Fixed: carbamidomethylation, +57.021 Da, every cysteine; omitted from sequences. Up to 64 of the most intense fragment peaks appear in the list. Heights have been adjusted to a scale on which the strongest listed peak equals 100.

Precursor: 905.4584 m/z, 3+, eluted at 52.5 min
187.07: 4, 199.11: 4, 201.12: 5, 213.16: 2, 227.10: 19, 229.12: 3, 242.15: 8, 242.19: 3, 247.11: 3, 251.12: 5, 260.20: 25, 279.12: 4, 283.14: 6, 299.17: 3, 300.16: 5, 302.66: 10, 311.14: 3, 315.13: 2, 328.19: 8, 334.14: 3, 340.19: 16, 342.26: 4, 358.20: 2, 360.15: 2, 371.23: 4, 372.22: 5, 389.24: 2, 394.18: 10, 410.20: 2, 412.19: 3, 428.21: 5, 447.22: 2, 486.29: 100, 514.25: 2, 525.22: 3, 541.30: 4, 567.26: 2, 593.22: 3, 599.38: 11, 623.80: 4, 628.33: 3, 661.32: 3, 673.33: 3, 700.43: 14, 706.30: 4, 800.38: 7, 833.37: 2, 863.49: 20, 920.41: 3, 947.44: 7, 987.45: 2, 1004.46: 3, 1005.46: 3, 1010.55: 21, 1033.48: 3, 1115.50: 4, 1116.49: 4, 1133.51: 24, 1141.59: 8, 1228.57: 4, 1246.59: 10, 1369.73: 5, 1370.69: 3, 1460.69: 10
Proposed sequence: LQGELSGDFGELVDLMFYTIPELK [99%]
Formula: C125H192N26O39S
Precursor mass error: -1.0 ppm
Cleavages seen: 19 of 23
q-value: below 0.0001
Source protein: Annexin (EmuJ_000041200, A0A087VWP5)
Organism: Echinococcus multilocularis
Observed mass: 2713.353 Da
Fragment matches: 187.07: int(GE); 199.11: int(PE-CO); 201.12: int(LS); 213.16: int(LV); 227.10: int(PE); 229.12: int(DL); 242.15: b2; 242.19: y2-H2O; 251.12: int(MF-CO); 260.20: y2; 279.12: int(MF); 283.14: int(FY-CO); 299.17: b3; 300.16: int(GEL); 311.14: int(FY); 315.13: int(QGE); 328.19: int(LVD); 334.14: int(FGE); 340.19: int(IPE); 371.23: y3-H2O; 389.24: y3; 394.18: int(FYT-H2O); 410.20: b4-H2O; 412.19: int(FYT); 428.21: b4; 447.22: int(FGEL); 486.29: y4; 541.30: b5; 599.38: y5; 628.33: b6; 700.43: y6; 800.38: b8; 863.49: y7; 947.44: b9; 987.45: b10-NH3; 1004.46: b10; 1005.46: b10 isotope; 1010.55: y8; 1115.50: b11-H2O; 1116.49: b11-NH3; 1133.51: b11; 1141.59: y9; 1228.57: b12-H2O; 1246.59: b12; 1460.69: b14

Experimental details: The sample was sourced from Echinococcus multilocularis. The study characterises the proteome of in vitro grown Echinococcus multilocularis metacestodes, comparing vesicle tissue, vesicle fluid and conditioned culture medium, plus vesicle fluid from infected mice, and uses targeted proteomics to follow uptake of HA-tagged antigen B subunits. Cleavage enzyme: trypsin. Precursor fragmentation: HCD.